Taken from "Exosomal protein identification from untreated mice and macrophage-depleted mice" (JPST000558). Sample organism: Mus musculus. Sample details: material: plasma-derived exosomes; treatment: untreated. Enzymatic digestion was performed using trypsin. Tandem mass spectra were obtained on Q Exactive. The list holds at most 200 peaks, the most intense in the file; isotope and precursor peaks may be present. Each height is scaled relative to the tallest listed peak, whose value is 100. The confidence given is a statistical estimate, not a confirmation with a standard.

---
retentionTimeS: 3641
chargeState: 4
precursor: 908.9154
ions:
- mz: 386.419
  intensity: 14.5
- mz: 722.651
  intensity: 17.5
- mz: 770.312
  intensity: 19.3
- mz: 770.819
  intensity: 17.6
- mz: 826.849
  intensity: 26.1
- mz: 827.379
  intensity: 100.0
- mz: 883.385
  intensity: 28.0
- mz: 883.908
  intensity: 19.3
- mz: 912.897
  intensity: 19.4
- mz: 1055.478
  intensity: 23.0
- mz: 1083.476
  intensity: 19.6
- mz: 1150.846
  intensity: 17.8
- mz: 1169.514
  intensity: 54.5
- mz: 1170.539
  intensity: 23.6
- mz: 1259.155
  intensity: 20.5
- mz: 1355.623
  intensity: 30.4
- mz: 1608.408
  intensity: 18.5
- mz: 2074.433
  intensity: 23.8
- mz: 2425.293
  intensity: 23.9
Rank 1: KDEPNNHGSGEDC(+57.02)VIILDNGLWNDISC(+57.02)QASFK
Certainty: 0.60
Alternative assignments: n/a
Precursor neutral mass: 3631.632 Da
Peak assignments: 827.379: y7+, 1055.478: y9+, 1169.514: y10+, 1355.623: y11+, 770.312: b14++, 826.849: b15++, 883.385: b16++, 770.819: b14++ M+1